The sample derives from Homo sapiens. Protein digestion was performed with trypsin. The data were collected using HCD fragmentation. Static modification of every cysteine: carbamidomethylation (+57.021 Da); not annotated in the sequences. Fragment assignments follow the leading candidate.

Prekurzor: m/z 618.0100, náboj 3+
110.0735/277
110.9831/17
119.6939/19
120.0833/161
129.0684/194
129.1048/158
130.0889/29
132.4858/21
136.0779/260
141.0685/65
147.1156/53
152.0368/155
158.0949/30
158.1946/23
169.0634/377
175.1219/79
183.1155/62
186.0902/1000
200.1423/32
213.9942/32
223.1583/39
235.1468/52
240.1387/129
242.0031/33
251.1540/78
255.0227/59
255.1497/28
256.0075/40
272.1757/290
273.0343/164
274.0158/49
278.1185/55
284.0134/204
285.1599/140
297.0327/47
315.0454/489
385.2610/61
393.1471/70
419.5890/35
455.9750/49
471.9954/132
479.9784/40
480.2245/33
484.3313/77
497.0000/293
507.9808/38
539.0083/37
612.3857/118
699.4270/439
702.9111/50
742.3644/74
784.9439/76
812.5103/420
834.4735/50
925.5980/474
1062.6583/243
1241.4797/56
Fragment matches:
y1: 175.1219
y2: 272.1757
y3: 385.2610
y4: 484.3313
y5: 612.3857
y6: 699.4270
y7: 812.5103
y8: 925.5980
y9: 1062.6583
y12++: 702.9111
b2: 186.0902
b3: 285.1599
y2-NH3: 255.1497
b2-NH3: 169.0634
a2: 158.0949
int(LH-CO): 223.1583
int(LH): 251.1540
int(YN(+0.98)N): 393.1471
int(N(+0.98)NLH): 480.2245
immonium H: 110.0735
immonium Y: 136.0779
Candidate: GQVYN(+0.98)NLHLLSQVLPR
Reliability: 0.55
Alternatives: GQVYNN(+0.98)LHLLSQVLPR, 0.45
Organism: Homo sapiens
Precursor neutral mass: 1851.008 Da